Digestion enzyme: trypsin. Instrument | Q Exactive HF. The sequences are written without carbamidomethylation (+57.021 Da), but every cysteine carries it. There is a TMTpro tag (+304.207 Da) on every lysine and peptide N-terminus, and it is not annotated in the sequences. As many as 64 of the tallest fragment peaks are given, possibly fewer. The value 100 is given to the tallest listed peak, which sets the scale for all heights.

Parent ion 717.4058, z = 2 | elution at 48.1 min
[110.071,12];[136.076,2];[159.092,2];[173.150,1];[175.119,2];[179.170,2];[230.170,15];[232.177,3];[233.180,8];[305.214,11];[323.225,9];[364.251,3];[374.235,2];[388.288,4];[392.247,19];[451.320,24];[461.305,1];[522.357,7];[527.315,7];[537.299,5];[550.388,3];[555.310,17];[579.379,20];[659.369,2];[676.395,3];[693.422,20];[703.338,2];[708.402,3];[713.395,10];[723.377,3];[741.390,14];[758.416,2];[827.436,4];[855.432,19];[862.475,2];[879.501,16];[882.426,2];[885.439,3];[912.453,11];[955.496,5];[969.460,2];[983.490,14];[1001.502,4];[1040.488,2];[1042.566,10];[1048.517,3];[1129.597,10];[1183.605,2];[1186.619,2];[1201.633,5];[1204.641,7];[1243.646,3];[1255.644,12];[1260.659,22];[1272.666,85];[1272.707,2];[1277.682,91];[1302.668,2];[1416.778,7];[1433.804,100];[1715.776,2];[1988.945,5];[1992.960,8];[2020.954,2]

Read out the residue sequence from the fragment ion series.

The precursor is at m/z 717.4058, its charge is 2+, and its neutral mass is 1432.797 Da.

The y ions, taken from the C-terminus, build up from water plus a proton (19.018):
y1 451.320: +432.302 = K(+304.21)
y2 522.357: +71.037 = A
y3 579.379: +57.022 = G
y4 693.422: +114.043 = N
y5 879.501: +186.079 = W
y6 1042.566: +163.065 = Y
Interval from the last y ion to the full peptide (MH+): 391.24 = S with the terminal +304.21

b ladder, read from the N-terminal end, beginning with a proton (1.007):
b1 392.247: +391.240 = S with the terminal +304.21
b2 555.310: +163.063 = Y
b3 741.390: +186.080 = W
b4 855.432: +114.042 = N
b5 912.453: +57.021 = G
b6 983.490: +71.037 = A
Difference between MH+ less water and the last b ion: 432.30 = K(+304.21)

Sequence matched: SYWNGAK (theoretical mass 1432.796 Da).

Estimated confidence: almost certain
Peak assignments: 1433.804 parent; 451.320 y1; 693.422 y4; 579.379 y3; 855.432 b4; 392.247 b1; 555.310 b2; 879.501 y5; 983.490 b6; 741.390 b3; 305.214 intact tag; 912.453 b5; 713.395 a3; 1042.566 y6; 527.315 a2; 522.357 y2; 955.496 a6; 537.299 b2-H2O; 827.436 a4; 364.251 a1; 676.395 y4-NH3; 723.377 b3-H2O; 708.402 parent-H2O++; 862.475 y5-NH3; 136.076 immonium Y; 159.092 immonium W